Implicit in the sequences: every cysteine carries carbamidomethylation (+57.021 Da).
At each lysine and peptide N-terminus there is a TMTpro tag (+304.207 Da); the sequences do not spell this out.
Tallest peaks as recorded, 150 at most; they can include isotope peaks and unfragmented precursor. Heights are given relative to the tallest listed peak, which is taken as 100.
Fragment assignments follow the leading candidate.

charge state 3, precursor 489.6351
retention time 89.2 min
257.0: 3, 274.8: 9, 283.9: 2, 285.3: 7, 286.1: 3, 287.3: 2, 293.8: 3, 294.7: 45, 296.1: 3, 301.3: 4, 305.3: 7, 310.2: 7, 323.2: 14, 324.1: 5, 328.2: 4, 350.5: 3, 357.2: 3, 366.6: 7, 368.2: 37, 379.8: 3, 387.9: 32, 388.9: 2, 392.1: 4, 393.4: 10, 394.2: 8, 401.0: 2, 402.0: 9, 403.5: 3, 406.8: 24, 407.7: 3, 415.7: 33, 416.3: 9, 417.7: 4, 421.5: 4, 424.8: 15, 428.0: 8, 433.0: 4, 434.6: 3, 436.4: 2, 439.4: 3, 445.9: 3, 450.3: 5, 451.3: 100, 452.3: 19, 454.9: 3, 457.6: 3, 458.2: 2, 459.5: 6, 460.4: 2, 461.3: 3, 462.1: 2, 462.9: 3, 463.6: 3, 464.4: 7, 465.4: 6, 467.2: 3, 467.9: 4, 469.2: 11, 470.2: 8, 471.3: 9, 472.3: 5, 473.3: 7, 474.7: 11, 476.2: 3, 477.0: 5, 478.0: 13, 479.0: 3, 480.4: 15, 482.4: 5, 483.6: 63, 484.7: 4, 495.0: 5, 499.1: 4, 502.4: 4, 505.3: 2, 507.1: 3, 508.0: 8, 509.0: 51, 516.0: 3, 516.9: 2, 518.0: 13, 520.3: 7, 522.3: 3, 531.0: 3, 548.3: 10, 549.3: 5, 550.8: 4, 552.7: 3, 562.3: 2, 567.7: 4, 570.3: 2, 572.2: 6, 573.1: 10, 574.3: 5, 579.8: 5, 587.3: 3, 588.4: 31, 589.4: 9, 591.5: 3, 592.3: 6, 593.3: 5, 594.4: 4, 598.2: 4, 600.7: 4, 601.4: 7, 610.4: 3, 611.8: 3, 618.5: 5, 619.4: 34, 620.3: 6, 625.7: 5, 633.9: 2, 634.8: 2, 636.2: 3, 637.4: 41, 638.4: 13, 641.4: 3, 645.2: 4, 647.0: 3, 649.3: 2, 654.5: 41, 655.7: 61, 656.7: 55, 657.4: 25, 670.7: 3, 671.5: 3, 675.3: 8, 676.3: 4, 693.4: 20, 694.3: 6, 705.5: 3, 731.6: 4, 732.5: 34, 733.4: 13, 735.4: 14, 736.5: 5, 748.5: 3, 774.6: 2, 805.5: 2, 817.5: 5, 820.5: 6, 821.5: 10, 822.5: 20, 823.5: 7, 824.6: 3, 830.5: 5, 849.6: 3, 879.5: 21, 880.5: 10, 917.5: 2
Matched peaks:
y1 +K: 451.3
y2 +H: 588.4
y2 2+: 294.7
y3 +F: 735.4
y3 2+: 368.2
y4 2+ +I: 424.8
y5 2+ +V: 474.7
y6 2+ +S: 518.0
b2 +QS: 520.3
b3 +V: 619.4
b4 +I: 732.5
b5 +F: 879.5
b6 2+ +H: 509.0
prec-H2O 3+: 483.6
y1 isotope: 452.3
y2 isotope: 589.4
b3 isotope: 620.3
b4 isotope: 733.4
y3 isotope: 736.5
b5 isotope: 880.5
Proposed peptide: QSVIFHK
Est. probability: 98%
PTMs: only the fixed ones
Explained intensity: 37%
Bonds covered: 6 of 6
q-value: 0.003
Precursor neutral mass: 1465.883 Da
Order not fixed by the main ion series: none

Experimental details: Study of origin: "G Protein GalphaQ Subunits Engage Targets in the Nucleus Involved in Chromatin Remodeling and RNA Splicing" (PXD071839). Source organism: Homo sapiens. Sample conditions: strain: HEK293A; material: cells; extract: streptavidin pulldown of biotinylated proteins; multiplexed conditions: Galphaq(Q209L)-TurboID, Galphaq(wild type)-TurboID, TurboID-CaaX control. enzyme=trypsin. Measured on Orbitrap Fusion (CID). Fragment masses are of low resolution, good to about 0.5 m/z.